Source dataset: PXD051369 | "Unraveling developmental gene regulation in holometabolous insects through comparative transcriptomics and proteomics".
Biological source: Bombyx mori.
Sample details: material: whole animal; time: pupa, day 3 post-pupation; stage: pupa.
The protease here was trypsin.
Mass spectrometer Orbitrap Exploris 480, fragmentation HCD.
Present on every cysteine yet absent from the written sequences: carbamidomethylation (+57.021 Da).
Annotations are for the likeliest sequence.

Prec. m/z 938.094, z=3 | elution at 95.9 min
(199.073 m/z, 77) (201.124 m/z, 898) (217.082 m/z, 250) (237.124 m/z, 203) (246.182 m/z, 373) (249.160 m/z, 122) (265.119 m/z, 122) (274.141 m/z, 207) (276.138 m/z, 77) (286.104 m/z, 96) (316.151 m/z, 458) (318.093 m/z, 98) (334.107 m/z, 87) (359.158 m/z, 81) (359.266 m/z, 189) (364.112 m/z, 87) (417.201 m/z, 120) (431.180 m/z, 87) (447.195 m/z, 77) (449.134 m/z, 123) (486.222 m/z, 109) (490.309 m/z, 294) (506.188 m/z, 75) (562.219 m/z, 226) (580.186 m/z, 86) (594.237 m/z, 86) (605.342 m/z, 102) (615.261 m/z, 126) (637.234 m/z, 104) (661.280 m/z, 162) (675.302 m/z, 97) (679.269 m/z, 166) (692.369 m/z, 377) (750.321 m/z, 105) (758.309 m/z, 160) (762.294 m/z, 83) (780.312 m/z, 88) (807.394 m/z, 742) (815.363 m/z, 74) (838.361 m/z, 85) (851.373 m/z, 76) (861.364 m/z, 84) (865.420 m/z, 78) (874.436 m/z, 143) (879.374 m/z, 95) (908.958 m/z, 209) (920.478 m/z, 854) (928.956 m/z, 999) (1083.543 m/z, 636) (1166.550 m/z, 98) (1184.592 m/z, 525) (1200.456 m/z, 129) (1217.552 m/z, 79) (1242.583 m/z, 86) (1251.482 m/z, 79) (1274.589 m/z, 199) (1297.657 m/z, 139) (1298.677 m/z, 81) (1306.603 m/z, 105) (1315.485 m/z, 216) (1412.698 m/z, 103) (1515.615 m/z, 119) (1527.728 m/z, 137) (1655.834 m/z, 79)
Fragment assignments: 246.18: y2+, 359.27: y3+, 490.31: y4+, 605.34: y5+, 692.37: y6+, 807.39: y7+, 920.48: y8+, 1083.54: y9+, 1184.59: y10+, 1297.66: y11+, 1412.70: y12+, 1527.73: y13+, 1655.83: y14+, 201.12: b2+, 316.15: b3+, 417.20: b4+, 780.31: b7+, 879.37: b8+, 1515.62: b13+, 758.31: b13++, 486.22: b5-H2O+, 615.26: b6-H2O+, 762.29: b7-H2O+, 861.36: b8-H2O+, 199.07: DT-H2O internal, 217.08: DT internal, 237.12: TY-CO internal, 265.12: TY internal, 276.14: M[+15.9949]K internal, 318.09: DSD internal, 334.11: SDM internal, 359.16: KDD internal, 431.18: LDSD internal, 447.20: SDML internal, 449.13: DSDM internal
Candidate sequences:
1. TVDTSEM[+15.9949]VMM[+15.9949]KDDLTYLDSDMLVK 55%
2. TVDTSEM[+15.9949]VM[+15.9949]MKDDLTYLDSDMLVK 40%
The peaks do not settle the modification site.
Neutral mass: 2811.260 Da